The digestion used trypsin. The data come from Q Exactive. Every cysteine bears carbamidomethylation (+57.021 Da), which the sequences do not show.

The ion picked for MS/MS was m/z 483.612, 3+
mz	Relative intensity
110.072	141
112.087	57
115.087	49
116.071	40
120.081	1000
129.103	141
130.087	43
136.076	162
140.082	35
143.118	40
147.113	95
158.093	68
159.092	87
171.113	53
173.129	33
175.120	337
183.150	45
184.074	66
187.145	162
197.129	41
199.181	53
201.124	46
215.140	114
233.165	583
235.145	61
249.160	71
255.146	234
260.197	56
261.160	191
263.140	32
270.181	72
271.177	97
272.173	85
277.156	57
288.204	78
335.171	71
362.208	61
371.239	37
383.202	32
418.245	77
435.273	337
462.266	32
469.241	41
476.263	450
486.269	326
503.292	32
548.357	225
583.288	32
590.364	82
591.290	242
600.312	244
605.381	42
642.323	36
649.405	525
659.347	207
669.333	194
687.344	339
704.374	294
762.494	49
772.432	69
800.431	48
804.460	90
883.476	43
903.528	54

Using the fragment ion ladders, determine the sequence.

Precursor: m/z 483.612; charge: 3+; neutral mass: 1447.814 Da.

y series read C-terminus first; origin at water plus a proton (19.018):
y1 175.120: +156.102 = R
y2 288.204: +113.084 = L/I
y3 435.273: +147.069 = F
y4 548.357: +113.084 = L/I
y5 649.405: +101.048 = T
y6 762.494: +113.089 = L/I
How far from the last y ion to MH+? 686.33 = residues left unassigned

Beginning at a proton (1.007), read the b ions from the N-terminus:
b 371.239: +370.232 = residues left unassigned
b 486.269: +115.030 = D
b 600.312: +114.043 = N
b 687.344: +87.032 = S
b 800.431: +113.087 = L/I

That gives <370.232>DNSLTLFLR; these steps do not settle the rest. Leu and Ile weigh the same, so both are written L.

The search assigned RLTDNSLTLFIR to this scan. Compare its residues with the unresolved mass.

370.232 = RLT (calculated 370.233)
Calculated mass 1447.815 Da; observed 1447.814 Da.

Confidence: 0.99
Labelled peaks:
- y1, 175.120
- y2, 288.204
- y3, 435.273
- y4, 548.357
- y5, 649.405
- y6, 762.494
- b3, 371.239
- b4, 486.269
- b5, 600.312
- b6, 687.344
- b7, 800.431
- y1-NH3, 158.093
- y2-NH3, 271.177
- y3-NH3, 418.245
- b4-NH3, 469.241
- b5-NH3, 583.288
- b6-H2O, 669.333
- b6-H2O++, 335.171
- a6, 659.347
- a7, 772.432
- SL-CO internal, 173.129
- LT-CO internal, 187.145
- LT-H2O internal, 197.129
- SL internal, 201.124
- LT internal, 215.140
- LF-CO internal, 233.165
- LF internal, 261.160
- TLF internal, 362.208
- imm(R-NH3), 112.087
- imm(F), 120.081